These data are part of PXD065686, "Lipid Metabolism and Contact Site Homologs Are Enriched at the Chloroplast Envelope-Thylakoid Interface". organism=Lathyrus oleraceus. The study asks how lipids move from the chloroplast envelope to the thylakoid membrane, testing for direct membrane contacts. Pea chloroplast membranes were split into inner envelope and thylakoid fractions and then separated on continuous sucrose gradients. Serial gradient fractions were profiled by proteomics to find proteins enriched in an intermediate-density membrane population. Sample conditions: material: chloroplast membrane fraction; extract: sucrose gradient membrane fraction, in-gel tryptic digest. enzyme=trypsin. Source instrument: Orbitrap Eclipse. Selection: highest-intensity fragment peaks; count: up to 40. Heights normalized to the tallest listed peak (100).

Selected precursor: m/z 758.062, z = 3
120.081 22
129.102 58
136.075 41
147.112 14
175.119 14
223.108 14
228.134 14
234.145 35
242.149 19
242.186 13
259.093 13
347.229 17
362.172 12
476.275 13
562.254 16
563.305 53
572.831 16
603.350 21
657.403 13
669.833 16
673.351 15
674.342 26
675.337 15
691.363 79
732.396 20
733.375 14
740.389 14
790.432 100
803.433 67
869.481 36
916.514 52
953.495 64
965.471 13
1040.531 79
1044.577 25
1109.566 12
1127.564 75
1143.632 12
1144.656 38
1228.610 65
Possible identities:
#1 LKDFVEALQTSSYVQSEISK (99%)
Mods: none; Molecular formula: C101H162N24O35; Calculated monoisotopic mass: 2271.1634 Da; Matched intensity: 81%
Identified fragments: y7 (790.432); y9 (1040.531); y6 (691.363); y10 (1127.564); b7 (803.433); y11 (1228.610); y8 (953.495); y1-H2O (129.102); y5 (563.305); b8 (916.514); imm Y (136.075); y2 (234.145); y6-NH3 (674.342); b9 (1044.577); imm F (120.081); b5 (603.350); b6 (732.396); internal LQ (242.149); y3 (347.229); y12-H2O++ (669.833); y6-H2O (673.351); y1 (147.112); internal VQ (228.134); y4 (476.275); b2 (242.186); internal DFV (362.172)